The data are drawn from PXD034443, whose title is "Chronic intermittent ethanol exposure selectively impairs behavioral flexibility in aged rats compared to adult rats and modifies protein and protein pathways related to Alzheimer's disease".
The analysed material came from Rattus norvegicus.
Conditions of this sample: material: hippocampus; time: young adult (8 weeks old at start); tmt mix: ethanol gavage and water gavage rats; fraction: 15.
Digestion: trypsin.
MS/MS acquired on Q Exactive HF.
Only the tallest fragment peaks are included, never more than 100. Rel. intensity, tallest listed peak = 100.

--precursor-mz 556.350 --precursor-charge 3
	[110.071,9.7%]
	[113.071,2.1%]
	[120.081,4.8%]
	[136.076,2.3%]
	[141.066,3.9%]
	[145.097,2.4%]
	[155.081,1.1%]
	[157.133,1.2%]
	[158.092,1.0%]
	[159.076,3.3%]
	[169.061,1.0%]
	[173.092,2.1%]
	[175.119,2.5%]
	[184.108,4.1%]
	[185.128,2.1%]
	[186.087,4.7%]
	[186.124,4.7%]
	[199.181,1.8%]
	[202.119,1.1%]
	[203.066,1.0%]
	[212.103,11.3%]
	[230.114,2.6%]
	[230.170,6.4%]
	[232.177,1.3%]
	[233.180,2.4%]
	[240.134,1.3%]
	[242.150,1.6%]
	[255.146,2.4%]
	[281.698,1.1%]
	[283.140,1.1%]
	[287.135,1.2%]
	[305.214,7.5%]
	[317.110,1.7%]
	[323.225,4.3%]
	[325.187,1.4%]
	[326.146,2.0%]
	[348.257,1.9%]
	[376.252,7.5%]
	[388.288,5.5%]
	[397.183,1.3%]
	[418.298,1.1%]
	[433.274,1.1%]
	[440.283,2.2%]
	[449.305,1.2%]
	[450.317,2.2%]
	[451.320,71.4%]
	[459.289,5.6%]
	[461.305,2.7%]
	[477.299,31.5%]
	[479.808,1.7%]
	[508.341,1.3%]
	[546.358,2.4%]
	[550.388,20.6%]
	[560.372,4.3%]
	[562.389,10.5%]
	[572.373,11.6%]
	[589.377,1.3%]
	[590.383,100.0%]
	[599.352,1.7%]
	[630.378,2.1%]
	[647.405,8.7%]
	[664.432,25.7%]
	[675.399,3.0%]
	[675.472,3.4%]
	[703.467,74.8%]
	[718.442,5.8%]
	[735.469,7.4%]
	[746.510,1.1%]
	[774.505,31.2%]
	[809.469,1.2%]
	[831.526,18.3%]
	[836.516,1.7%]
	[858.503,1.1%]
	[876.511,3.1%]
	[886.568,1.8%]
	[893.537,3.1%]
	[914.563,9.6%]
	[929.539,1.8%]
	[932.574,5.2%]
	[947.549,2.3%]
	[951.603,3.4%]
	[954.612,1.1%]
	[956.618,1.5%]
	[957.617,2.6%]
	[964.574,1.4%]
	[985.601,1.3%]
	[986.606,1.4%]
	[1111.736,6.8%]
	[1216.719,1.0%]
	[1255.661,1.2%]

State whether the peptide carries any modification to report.
Yes, record a TMTpro tag on the N-terminus and a TMTpro tag on K11.

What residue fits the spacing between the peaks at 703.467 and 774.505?
That is a gap of 71.038, so it matches alanine (A) (residue mass 71.037).

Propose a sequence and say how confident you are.
(tmtpro)-ATIIAGTANVK(tmtpro)
Estimated probability: 99%
Other possibilities: none

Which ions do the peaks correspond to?
141.066 int. GT-H2O | 145.097 int. TA-CO | 155.081 int. TA-H2O | 157.133 int. IA-CO | 158.092 int. AN-CO | 159.076 int. GT | 173.092 int. TA | 185.128 int. IA | 186.087 int. AN | 212.103 int. AGT-H2O | 230.114 int. AGT | 242.150 int. IAG | 287.135 int. TAN | 305.214 whole tag | 348.257 a1 | 376.252 b1 | 449.305 a2 | 451.320 y1 | 459.289 b2-H2O | 477.299 b2 | 550.388 y2 | 562.389 a3 | 572.373 b3-H2O | 590.383 b3 | 647.405 y3-NH3 | 664.432 y3 | 675.472 a4 | 703.467 b4 | 718.442 y4-NH3 | 735.469 y4 | 746.510 a5 | 774.505 b5 | 831.526 b6 | 836.516 y5 | 876.511 y6-NH3 | 893.537 y6 | 914.563 b7-H2O | 932.574 b7 | 947.549 y7-NH3 | 964.574 y7 | 985.601 b8-H2O | 986.606 b8-H2O 13C | 1216.719 b10